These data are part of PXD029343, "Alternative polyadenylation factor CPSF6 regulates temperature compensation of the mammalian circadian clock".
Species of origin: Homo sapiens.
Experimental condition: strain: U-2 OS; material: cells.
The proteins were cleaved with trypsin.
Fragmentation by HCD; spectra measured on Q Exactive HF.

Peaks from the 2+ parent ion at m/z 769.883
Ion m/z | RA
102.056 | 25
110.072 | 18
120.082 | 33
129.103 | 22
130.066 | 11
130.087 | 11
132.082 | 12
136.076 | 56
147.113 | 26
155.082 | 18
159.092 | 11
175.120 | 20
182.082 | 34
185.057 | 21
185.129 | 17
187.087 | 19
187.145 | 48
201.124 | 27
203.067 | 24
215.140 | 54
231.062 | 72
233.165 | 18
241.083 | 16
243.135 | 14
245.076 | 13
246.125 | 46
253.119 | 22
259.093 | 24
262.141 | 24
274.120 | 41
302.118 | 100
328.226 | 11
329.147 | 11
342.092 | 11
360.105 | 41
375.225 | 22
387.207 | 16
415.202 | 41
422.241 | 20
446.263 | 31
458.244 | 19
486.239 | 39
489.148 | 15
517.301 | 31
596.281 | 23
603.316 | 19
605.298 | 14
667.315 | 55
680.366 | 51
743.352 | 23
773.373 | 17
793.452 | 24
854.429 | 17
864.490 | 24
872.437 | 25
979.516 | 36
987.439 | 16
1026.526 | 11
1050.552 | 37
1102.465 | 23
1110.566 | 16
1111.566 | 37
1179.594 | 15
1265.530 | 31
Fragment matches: 182.082 y1 +Y; 253.119 y2 +A; 667.315 y6; 215.140 b2 +TI; 328.226 b3 +L; 773.373 b7; 872.437 b8 +V; 1026.526 b10 +PG; 603.316 y6-CH4SO; 854.429 b8-H2O; 187.145 a2; 302.118 internal-PGM(+15.99); 329.147 internal-NDV; 415.202 internal-PGM(+15.99)L; 486.239 internal-PGM(+15.99)LA; 102.056 E immonium; 136.076 Y immonium
Top hit: TILESNDVPGM(+15.99)LAY
Est. probability: 95%
Close rivals: TILESNDVP(+15.99)GMLAY, 5%
These differ only in where the modification sits.
Calculated monoisotopic mass: 1537.7334 Da; Share of listed intensity explained: 34%; Backbone bonds with an ion: 7 of 13; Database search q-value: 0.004; From protein: 26S proteasome non-ATPase regulatory subunit 1 (PSMD1, Q99460); Residues: 166-179; Species: Homo sapiens; Precursor neutral mass: 1537.751 Da; Peptide ends: one end was not made by the enzyme; Order taken from the database: T1-I2, E4-D7, P9-G10, M11-L12